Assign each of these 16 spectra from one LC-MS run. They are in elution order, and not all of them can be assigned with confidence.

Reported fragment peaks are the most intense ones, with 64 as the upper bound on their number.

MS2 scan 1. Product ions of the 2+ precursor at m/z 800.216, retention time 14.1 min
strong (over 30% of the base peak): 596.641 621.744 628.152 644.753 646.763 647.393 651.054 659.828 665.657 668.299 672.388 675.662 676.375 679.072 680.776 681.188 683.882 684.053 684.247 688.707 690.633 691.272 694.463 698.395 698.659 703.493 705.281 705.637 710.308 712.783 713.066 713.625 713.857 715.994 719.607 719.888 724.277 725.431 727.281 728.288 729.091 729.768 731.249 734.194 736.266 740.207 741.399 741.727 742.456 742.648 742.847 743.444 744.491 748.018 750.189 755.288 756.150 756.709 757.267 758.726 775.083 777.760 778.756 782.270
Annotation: none made
Top candidate: not identified

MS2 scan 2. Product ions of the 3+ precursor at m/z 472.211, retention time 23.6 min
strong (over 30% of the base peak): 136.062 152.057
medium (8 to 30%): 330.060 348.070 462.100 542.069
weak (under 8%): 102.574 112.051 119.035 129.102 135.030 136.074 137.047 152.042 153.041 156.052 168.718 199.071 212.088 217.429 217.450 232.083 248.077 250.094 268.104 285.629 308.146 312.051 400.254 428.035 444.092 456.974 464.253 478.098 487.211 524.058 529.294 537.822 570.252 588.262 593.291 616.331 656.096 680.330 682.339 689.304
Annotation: 129.102 -> y1-H2O+, 285.629 -> b5-H2O++, 400.254 -> y4-CH4SO+, 464.253 -> y4+, 487.211 -> b4+, 529.294 -> y5-CH4SO+, 570.252 -> b5-H2O+, 588.262 -> b5+, 593.291 -> y5+, 616.331 -> y6-CH4SO+, 680.330 -> y6+
Top candidate: KDNETM(ox)SEGM(ox)IK, probable
Modified residues: oxidation on M6 and oxidation on M10; Share of listed intensity explained: 10%; Cleavages seen: 5 of 11; Species: Segatella baroniae

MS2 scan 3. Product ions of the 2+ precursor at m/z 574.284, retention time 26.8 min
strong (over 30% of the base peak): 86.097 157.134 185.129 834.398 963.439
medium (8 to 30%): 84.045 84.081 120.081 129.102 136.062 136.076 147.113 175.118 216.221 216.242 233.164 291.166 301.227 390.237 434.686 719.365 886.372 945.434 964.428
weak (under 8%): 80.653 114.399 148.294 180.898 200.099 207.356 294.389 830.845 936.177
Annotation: 84.045 -> immonium E-H2O, 84.081 -> immonium K-NH3, 86.097 -> immonium L/I, 129.102 -> y1-H2O+, 147.113 -> y1+, 157.134 -> a2+, 185.129 -> b2+, 291.166 -> y3+, 390.237 -> y4+, 719.365 -> y7+, 834.398 -> y8+, 945.434 -> y9-H2O+, 963.439 -> y9+
Top candidate: AIEDSNQVGSK, probable
Modified residues: none; Share of listed intensity explained: 66%; Cleavages seen: 6 of 10; Species: Segatella baroniae

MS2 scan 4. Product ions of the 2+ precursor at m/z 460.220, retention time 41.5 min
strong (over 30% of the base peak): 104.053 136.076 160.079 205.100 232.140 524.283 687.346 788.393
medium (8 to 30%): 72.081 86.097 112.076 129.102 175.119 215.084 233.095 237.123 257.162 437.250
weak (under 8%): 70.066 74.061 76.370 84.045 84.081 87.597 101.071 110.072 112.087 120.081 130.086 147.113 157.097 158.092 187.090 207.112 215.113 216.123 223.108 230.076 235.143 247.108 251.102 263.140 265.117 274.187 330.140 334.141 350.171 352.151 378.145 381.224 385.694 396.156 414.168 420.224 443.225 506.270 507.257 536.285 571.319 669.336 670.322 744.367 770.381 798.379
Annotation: none made
Top candidate: no peptide assigned

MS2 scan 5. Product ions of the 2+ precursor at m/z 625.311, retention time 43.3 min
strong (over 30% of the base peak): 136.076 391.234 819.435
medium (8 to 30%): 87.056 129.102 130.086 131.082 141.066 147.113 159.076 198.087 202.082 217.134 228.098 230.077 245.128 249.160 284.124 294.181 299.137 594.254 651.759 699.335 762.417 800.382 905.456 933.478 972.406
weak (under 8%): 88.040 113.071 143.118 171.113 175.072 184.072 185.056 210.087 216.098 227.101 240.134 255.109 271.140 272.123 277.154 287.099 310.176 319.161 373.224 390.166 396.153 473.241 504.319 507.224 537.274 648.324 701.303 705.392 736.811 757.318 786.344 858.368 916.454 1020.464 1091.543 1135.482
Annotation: 88.040 -> immonium D, 129.102 -> y1-H2O+, 130.086 -> y1-NH3+, 147.113 -> y1+, 228.098 -> b3-H2O+, 319.161 -> y3+, 648.324 -> y6+, 800.382 -> b9-H2O+, 905.456 -> y9+
Top candidate: GSTVGTVTDIDGK, likely
Apparently also in the isolation window: LYNTYSGMGDK (2+), giving 277.154 -> b2+, 507.224 -> y5+, 594.254 -> y6+, 757.318 -> y7+, 858.368 -> y8+, 972.406 -> y9+

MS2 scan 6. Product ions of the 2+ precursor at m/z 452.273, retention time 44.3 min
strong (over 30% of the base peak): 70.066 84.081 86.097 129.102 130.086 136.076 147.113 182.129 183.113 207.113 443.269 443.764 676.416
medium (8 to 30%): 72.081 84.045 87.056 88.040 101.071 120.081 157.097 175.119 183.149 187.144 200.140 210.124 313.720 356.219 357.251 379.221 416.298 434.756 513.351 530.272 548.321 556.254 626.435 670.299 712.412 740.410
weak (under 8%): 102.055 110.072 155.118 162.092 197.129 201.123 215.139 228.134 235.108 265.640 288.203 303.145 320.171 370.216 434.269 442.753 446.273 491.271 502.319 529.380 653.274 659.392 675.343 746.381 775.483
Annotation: none made
Top candidate: no confident match

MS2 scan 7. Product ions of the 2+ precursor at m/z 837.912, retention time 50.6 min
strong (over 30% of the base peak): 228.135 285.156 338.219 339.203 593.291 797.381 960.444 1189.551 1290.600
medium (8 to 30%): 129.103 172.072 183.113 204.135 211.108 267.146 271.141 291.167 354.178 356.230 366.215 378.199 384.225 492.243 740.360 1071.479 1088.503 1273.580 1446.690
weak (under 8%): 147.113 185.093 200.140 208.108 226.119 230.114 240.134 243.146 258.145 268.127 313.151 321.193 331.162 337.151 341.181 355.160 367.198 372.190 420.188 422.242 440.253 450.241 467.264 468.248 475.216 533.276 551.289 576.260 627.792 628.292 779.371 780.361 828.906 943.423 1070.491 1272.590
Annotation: none made
Top candidate: none found

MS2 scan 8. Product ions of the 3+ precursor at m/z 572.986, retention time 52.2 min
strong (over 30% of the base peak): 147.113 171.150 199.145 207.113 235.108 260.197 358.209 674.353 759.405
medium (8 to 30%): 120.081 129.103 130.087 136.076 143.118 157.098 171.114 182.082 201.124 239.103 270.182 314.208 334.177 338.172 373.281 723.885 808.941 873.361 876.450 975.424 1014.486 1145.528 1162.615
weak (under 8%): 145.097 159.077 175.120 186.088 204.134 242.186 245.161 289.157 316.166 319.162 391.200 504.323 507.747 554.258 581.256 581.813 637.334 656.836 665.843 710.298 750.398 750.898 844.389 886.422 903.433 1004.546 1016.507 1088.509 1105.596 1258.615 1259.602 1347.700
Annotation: none made
Top candidate: not identified
A peptide near this m/z would explain some peaks: VVAVGQGTKDEQMILK (3+), giving 147.113 -> y1+, 199.145 -> b2+, 260.197 -> y2+, 270.182 -> b3+, 373.281 -> y3+, 504.323 -> y4+, 876.450 -> y7+, 1004.546 -> y8+, 1105.596 -> y9+, 1162.615 -> y10+, 1347.700 -> y12+

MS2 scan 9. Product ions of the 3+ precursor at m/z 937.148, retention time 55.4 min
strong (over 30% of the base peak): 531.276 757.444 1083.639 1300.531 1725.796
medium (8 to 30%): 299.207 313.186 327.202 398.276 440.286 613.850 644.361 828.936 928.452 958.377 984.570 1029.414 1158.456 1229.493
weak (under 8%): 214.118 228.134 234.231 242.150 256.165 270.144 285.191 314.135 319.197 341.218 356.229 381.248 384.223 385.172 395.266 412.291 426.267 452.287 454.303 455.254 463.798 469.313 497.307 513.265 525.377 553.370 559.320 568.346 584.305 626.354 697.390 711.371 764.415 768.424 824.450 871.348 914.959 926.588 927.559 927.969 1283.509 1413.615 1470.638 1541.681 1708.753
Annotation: none made
Top candidate: unidentified

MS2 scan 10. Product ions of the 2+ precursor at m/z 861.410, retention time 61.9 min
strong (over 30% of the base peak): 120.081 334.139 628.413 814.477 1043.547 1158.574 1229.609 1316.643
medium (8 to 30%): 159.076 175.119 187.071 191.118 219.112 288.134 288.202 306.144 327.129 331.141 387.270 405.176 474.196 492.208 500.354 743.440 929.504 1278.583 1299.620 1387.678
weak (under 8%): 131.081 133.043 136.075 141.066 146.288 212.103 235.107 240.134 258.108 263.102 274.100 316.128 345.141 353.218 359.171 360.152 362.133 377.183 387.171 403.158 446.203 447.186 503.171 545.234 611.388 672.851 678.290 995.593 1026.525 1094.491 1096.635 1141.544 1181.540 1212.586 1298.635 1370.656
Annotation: 120.081 -> immonium F, 159.076 -> a2+, 175.119 -> y1+, 187.071 -> b2+, 191.118 -> internal-FA-CO, 219.112 -> internal-FA, 235.107 -> internal-DF-CO, 263.102 -> internal-DF, 288.202 -> y2+, 306.144 -> a3+, 316.128 -> b3-H2O+, 334.139 -> b3+, 345.141 -> internal-ASAD, 377.183 -> a4+, 387.270 -> y3+, 405.176 -> b4+, 474.196 -> b5-H2O+, 492.208 -> b5+, 500.354 -> y4+, 545.234 -> b6-H2O+, 611.388 -> y5-NH3+, 628.413 -> y5+, 743.440 -> y6+, 814.477 -> y7+, 929.504 -> y8+, 1026.525 -> y9-NH3+, 1043.547 -> y9+, 1141.544 -> y10-NH3+, 1158.574 -> y10+, 1212.586 -> y11-NH3+, 1229.609 -> y11+, 1298.635 -> y12-H2O+, 1299.620 -> y12-NH3+, 1316.643 -> y12+, 1370.656 -> y13-NH3+, 1387.678 -> y13+
Top candidate: ADFASADNDADQLVLR selected as M+1, probable
Modified residues: none; Share of listed intensity explained: 82%; Cleavages seen: 14 of 15

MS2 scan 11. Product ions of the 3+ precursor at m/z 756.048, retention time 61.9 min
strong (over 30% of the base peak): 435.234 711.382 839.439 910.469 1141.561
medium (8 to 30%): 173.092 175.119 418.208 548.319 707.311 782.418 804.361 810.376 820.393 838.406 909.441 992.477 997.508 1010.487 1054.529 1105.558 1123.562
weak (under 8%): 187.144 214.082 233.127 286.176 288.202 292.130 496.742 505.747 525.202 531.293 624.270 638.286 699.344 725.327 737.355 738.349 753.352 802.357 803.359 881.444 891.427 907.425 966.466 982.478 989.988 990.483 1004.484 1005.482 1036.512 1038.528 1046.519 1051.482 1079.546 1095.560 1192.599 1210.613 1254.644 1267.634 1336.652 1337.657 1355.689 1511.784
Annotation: none made
Top candidate: none found
A peptide near this m/z would explain some peaks: TAISQDHGVTISGSAGAYLPYR (3+), giving 173.092 -> b2+, 175.119 -> y1+, 286.176 -> b3+, 435.234 -> y3+, 548.319 -> y4+, 711.382 -> y5+, 753.352 -> b7+, 782.418 -> y6+, 810.376 -> b8+, 839.439 -> y7+, 909.441 -> b9+, 997.508 -> y9+, 1010.487 -> b10+, 1054.529 -> y10+, 1141.561 -> y11+, 1210.613 -> b12+, 1254.644 -> y12+, 1267.634 -> b13+, 1355.689 -> y13+, 1511.784 -> y15+

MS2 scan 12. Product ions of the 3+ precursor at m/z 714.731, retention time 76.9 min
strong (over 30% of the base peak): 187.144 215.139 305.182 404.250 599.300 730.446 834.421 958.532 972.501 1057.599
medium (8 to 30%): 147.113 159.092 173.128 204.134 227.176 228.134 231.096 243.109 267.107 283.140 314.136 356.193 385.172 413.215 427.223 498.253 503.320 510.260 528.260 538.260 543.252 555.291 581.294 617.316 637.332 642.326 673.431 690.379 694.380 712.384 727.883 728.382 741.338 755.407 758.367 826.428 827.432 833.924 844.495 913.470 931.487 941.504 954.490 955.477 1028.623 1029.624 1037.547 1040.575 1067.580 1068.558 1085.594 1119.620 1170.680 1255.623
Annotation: none made
Top candidate: no peptide assigned

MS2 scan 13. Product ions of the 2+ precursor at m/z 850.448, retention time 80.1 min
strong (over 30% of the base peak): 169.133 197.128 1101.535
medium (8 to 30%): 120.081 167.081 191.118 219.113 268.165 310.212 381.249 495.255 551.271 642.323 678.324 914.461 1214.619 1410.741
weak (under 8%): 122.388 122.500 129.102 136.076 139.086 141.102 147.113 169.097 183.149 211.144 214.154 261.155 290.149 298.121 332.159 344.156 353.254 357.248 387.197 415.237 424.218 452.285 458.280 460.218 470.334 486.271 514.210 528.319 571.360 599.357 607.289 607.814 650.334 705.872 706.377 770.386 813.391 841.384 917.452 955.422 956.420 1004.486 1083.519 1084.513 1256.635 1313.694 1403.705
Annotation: 120.081 -> immonium F, 129.102 -> y1-H2O+, 136.076 -> immonium Y, 141.102 -> internal-AP-CO, 147.113 -> y1+, 169.097 -> internal-AP, 169.133 -> internal-PV-CO, 183.149 -> internal-LP-CO, 191.118 -> a2+, 197.128 -> internal-PV, 211.144 -> internal-LP, 219.113 -> b2+, 261.155 -> y2+, 268.165 -> internal-APV, 290.149 -> b3+, 310.212 -> internal-PVL, 332.159 -> internal-PSF, 381.249 -> internal-APVL, 415.237 -> internal-FAPV, 424.218 -> y3+, 460.218 -> internal-PSFQ, 486.271 -> b5+, 495.255 -> y4+, 551.271 -> y9++, 571.360 -> a6+, 599.357 -> b6+, 607.289 -> internal-PSFQF, 607.814 -> y10++, 642.323 -> y5+, 678.324 -> internal-PSFQFA, 705.872 -> y12++, 706.377 -> y12++ isotope, 770.386 -> y6+, 917.452 -> y7+, 1004.486 -> y8+, 1083.519 -> y9-H2O+, 1084.513 -> y9-NH3+, 1101.535 -> y9+, 1214.619 -> y10+, 1313.694 -> y11+, 1410.741 -> y12+
Top candidate: AFAPVLPSFQFAYNK, confident
Modified residues: none; Share of listed intensity explained: 83%; Cleavages seen: 13 of 14; Species: Segatella baroniae

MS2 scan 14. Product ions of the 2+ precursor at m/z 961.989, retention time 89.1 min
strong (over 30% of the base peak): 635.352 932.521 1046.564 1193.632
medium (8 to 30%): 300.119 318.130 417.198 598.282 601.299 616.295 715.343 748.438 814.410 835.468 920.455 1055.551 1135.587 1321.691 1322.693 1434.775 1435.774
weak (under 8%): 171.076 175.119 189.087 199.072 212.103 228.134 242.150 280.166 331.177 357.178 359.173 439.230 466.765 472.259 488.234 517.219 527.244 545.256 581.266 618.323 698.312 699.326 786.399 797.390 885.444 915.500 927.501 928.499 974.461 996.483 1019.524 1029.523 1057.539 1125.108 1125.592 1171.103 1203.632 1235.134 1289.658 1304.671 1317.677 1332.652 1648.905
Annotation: 920.455 -> y8+, 1019.524 -> y9+, 1289.658 -> y12+
Top candidate: LMEFLGNVVPFVSDMPK, possible / YRASSNSVEVPHTRYR selected as M+1, unlikely
More than one sequence is compatible with the scan.

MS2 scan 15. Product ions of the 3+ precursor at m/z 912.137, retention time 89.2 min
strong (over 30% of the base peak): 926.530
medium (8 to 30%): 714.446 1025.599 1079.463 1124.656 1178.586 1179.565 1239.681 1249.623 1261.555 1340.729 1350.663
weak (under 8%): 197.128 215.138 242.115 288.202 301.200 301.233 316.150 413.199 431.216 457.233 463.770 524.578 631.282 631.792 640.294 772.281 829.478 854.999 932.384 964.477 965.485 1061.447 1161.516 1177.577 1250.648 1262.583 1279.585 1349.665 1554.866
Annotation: none made
Top candidate: unknown

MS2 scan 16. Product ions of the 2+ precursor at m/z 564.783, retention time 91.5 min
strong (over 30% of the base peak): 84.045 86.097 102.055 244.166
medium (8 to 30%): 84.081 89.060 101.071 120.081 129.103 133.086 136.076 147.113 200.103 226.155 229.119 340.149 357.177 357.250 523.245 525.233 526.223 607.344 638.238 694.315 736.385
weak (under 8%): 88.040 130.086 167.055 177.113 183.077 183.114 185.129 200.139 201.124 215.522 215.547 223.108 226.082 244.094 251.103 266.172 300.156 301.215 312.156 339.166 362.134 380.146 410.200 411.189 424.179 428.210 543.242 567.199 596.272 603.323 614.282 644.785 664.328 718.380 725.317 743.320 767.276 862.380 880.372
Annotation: none made
Top candidate: no reliable match

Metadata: This sample is of Segatella baroniae B14 origin. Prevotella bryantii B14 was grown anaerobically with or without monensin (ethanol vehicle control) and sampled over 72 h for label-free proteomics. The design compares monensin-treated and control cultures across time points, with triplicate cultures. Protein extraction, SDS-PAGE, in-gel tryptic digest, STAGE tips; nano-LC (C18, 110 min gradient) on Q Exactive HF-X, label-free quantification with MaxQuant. Recorded for this sample: strain: B14; material: cells; medium: M2-B. The sample was digested using trypsin. Fragmentation used: HCD.